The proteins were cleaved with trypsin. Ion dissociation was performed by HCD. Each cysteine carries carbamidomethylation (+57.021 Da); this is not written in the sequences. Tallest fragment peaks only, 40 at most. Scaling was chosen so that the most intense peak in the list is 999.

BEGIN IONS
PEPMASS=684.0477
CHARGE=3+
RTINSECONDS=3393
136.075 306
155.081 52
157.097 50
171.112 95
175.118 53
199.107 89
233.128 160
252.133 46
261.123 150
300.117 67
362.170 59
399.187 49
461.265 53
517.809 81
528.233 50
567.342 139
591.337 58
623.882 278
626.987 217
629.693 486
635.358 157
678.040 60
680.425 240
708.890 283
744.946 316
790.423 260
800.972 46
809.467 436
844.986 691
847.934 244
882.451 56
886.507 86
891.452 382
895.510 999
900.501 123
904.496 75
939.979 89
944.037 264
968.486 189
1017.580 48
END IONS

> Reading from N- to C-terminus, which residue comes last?
The residue is arginine (R).

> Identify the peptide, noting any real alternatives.
YPTAEEILVLGGYLRLSR
ID confidence: very high
Next best: -

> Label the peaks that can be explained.
ion	m/z
y(1)	175.12
y(8) 2+	461.27
y(9) 2+	517.81
y(10) 2+	567.34
y(11) 2+	623.88
y(12) 2+	680.43
y(13) 2+	744.95
y(14) 2+	809.47
y(15) 2+	844.99
y(16) 2+	895.51
y(17) 2+	944.04
y(17) 3+	629.69
b(2)	261.12
b(3)	362.17
y(8)-NH3	904.50
y(9)-NH3	1017.58
y(16)-H2O 2+	886.51
a(2)	233.13
precursor-H2O 3+	678.04
LG internal	171.11
PT internal	199.11
PTAE internal	399.19
imm Y	136.08